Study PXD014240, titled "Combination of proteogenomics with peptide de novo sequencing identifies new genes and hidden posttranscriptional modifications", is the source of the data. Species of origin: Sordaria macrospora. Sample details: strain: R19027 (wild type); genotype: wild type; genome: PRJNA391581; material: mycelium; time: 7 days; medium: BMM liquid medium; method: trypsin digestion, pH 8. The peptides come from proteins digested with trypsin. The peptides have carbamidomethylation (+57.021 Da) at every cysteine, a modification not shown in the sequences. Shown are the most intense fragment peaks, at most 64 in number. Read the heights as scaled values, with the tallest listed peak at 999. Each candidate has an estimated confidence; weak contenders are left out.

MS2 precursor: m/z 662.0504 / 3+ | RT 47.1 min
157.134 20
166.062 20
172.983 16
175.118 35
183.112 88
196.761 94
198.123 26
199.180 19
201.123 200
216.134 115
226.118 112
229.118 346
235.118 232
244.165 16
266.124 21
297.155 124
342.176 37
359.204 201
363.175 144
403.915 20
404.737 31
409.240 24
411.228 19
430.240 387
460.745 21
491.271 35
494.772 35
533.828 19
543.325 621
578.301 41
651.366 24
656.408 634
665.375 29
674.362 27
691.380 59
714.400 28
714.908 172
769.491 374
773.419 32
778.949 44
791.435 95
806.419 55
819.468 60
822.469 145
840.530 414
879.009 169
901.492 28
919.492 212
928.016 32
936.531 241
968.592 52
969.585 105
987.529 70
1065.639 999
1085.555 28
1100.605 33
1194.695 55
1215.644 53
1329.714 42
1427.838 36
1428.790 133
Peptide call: IDLSKPHQPQALLLAPSR
Confidence: very high
Mods: none; Molecular formula: C89H150N26O25; Monoisotopic mass: 1983.1265 Da; Precursor error: +1.4 ppm; Bonds covered: 12 of 17; Order not fixed by the main ion series: I1-D2, L3-K5, P6-H7, P16-S17
Annotated peaks:
mz,ion
175.12,y1
198.12,QP-28 internal
201.12,a2
216.13,SK internal
226.12,QP internal
229.12,b2
235.12,PH internal
266.12,HQ internal
297.16,PQA internal
342.18,y3-17
359.20,y3
363.18,PHQ internal
411.23,b4-18
430.24,y4
491.27,KPHQ internal
543.33,y5
656.41,y6
714.40,y13^2
769.49,y7
773.42,b7-18
791.44,b7
840.53,y8
901.49,b8-18
919.49,b8
968.59,y9
1065.64,y10
1215.64,b11